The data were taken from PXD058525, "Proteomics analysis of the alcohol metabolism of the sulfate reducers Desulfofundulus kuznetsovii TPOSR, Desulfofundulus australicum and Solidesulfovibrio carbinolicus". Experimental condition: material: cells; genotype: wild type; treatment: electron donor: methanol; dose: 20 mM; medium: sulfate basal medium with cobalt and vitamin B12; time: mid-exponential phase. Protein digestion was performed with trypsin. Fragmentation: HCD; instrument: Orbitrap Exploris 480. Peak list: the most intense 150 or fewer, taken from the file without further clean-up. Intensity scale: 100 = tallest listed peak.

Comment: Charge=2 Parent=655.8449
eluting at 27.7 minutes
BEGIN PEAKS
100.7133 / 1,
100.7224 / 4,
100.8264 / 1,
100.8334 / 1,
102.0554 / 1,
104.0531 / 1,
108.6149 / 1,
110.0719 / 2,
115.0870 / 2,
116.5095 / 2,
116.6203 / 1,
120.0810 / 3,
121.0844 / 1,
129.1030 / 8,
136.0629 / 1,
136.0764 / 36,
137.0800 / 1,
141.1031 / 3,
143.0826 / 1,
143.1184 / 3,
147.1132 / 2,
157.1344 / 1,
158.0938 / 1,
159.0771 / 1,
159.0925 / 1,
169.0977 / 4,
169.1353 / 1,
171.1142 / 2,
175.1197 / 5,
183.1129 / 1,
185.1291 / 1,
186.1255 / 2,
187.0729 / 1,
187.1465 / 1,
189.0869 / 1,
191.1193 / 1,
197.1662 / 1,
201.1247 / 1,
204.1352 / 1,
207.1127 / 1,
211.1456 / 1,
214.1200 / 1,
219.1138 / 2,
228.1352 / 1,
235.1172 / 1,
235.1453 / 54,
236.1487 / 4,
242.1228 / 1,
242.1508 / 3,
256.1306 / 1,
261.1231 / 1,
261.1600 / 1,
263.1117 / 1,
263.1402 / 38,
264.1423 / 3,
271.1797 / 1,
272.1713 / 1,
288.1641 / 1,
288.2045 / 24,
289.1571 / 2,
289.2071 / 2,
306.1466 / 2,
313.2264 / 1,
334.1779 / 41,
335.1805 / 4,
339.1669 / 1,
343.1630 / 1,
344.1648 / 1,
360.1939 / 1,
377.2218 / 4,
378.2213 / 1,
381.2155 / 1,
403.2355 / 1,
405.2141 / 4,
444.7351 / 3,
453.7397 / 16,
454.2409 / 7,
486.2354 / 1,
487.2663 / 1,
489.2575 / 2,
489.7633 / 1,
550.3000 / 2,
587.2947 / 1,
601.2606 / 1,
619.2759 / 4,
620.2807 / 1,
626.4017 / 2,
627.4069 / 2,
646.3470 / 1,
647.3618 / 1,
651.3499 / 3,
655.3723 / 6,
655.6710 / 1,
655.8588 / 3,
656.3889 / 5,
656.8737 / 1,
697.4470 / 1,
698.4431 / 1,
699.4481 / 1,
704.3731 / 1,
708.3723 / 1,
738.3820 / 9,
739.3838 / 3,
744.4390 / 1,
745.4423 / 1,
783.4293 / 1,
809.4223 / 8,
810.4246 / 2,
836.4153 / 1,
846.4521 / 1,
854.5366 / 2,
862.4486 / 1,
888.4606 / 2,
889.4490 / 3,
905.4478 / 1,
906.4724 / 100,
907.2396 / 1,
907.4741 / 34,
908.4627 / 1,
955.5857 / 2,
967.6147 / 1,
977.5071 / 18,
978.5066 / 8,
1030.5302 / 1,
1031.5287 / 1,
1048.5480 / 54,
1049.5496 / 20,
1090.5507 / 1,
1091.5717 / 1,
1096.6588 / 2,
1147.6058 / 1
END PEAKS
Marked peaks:
ion	m/z
internal AA-28	115.0870
immonium F	120.0810
immonium F isotope	121.0844
immonium Y	136.0764
immonium Y isotope	137.0800
internal AP-28	141.1031
internal AA	143.0826
internal VA-28	143.1184
y1-17	158.0938
internal AS	159.0771
internal AP	169.0977
internal VA	171.1142
y1	175.1197
internal ST	189.0869
a2	235.1453
a2 isotope	236.1487
internal VAA	242.1508
internal PAS	256.1306
b2	263.1402
b2 isotope	264.1423
y2-17	271.1797
y2	288.2045
y2 isotope	289.2071
b3	334.1779
b3 isotope	335.1805
a4	377.2218
a4 isotope	378.2213
y3	403.2355
b4	405.2141
y8-18(2+)	444.7351
y8(2+)	453.7397
y8(2+) isotope	454.2409
y9(2+)	489.2575
y9(2+) isotope	489.7633
y4	550.3000
internal PASTFD	619.2759
internal PASTFD isotope	620.2807
y5	651.3499
y6	738.3820
y6 isotope	739.3838
y7	809.4223
y7 isotope	810.4246
y8-18	888.4606
y8-17	889.4490
y8	906.4724
y8 isotope	907.4741
b9	908.4627
y9	977.5071
y9 isotope	978.5066
y10-18	1030.5302
y10-18 isotope	1031.5287
y10	1048.5480
y10 isotope	1049.5496
y11	1147.6058
Possible sequences: {"YVAAPASTFDLR": "99%"}
Chemical formula: C60H91N15O18
Backbone bonds with an ion: 11 of 11
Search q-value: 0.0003
Protein match: Methylthioribose-1-phosphate isomerase (mtnA, A0A4P6HIL0)
Observed mass: 1309.675 Da
Residues whose order the peaks leave open: none